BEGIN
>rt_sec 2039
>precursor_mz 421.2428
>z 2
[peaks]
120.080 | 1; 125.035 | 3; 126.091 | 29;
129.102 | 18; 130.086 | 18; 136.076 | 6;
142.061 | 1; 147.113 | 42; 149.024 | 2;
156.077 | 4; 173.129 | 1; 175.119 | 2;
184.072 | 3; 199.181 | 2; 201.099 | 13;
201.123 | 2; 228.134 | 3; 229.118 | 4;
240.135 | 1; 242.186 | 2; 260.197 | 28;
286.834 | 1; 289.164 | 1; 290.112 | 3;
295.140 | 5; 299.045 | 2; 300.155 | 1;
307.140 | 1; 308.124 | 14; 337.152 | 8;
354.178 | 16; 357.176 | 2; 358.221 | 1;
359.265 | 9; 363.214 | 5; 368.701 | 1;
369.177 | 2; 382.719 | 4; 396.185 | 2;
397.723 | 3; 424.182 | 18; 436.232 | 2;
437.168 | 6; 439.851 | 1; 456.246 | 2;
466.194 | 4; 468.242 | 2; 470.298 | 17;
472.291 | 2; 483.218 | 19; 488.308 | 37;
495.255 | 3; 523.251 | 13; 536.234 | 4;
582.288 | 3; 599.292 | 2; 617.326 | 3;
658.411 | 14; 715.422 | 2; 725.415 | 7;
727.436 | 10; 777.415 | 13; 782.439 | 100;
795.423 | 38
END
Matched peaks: {"y1": 147.113, "y2": 260.197, "y3": 359.265, "y4": 488.308, "b4": 354.178, "b5": 483.218, "b6": 582.288, "y1-18": 129.102, "y1-17": 130.086, "y2-18": 242.186, "y4-18": 470.298, "b4-17": 337.152, "b5-17": 466.194}
Candidate sequences:
1. AANPEVLK [0.85]
Calculated monoisotopic mass: 840.4705 Da | Mass error: +0.6 ppm | Cleavages seen: 4 of 7 | Measured neutral mass: 840.471 Da | Residues the ladder does not order: A1-P4

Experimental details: Digestion: trypsin. The measurements were made on Q Exactive.